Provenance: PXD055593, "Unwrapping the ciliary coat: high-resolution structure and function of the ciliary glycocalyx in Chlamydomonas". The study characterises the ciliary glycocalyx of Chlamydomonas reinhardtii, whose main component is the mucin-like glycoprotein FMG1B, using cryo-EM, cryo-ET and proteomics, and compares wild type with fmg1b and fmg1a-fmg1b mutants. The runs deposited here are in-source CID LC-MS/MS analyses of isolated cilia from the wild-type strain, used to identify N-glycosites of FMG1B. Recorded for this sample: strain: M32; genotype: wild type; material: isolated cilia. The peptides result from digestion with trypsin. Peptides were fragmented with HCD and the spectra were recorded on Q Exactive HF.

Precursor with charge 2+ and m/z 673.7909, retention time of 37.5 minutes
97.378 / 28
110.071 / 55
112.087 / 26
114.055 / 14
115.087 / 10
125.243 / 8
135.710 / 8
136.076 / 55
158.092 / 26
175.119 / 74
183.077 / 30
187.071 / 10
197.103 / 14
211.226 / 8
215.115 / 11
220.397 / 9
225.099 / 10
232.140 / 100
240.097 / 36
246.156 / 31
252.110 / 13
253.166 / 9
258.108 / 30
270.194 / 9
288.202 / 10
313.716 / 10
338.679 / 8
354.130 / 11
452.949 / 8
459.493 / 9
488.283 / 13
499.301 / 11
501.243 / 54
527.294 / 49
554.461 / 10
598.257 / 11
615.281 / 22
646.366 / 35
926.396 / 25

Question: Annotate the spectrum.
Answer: H immonium = 110.07; R-NH3 immonium = 112.09; b1 = 114.06; Y immonium = 136.08; y1-NH3 = 158.09; y1 = 175.12; b2-H2O = 183.08; SH-CO internal = 197.10; y2-NH3 = 215.12; SH internal = 225.10; y2 = 232.14; b3-H2O = 240.10; HN internal = 252.11; b3 = 258.11; y5 = 501.24; y6-NH3 = 598.26; y6 = 615.28; y9 = 926.40

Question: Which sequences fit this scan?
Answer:
#1 (ac)-ASGYSSHNPGDGR, probability 99%